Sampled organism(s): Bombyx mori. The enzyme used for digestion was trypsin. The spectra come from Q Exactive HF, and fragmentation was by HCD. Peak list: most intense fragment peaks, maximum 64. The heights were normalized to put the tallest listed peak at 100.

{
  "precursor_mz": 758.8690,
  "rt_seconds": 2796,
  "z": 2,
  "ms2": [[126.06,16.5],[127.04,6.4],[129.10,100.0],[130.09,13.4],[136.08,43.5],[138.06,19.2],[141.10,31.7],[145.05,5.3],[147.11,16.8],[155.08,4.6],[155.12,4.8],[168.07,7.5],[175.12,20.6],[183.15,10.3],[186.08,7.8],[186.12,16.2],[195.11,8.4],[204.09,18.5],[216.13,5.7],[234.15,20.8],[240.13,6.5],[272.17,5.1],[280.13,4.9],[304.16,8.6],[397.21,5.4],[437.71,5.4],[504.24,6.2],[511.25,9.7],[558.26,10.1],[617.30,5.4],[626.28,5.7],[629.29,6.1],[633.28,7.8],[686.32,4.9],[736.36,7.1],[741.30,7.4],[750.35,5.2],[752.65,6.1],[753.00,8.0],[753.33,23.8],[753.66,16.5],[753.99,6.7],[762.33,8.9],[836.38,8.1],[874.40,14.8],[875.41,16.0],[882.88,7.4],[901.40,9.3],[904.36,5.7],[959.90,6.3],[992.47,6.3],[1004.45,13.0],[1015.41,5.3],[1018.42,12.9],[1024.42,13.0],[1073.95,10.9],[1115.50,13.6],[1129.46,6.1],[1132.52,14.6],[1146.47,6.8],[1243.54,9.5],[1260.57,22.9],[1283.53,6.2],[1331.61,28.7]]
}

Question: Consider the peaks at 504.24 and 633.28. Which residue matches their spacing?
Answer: Gap 129.04: glutamate (E), residue mass 129.04.

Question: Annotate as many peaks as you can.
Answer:
| m/z | ion |
|---|---|
| 175.12 | y_1 |
| 186.12 | b_1 |
| 240.13 | b_2-NH3 |
| 304.16 | y_2 |
| 504.24 | y_4 |
| 633.28 | y_5 |
| 750.35 | p-NH3 2+ |
| 762.33 | y_6 |
| 875.41 | y_7 |
| 1004.45 | y_8 |
| 1132.52 | y_9 |
| 1243.54 | y_10-NH3 |
| 1260.57 | y_10 |
| 1331.61 | y_11 |

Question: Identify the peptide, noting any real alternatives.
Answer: {"[+57.0215]-KAQQELEEAEER": "very likely", "K[+57.0215]AQQELEEAEER": "long shot"}

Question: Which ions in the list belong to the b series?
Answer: b1.

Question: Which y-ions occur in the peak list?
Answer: y1, y2, y4, y5, y6, y7, y8, y9, y10 and y11.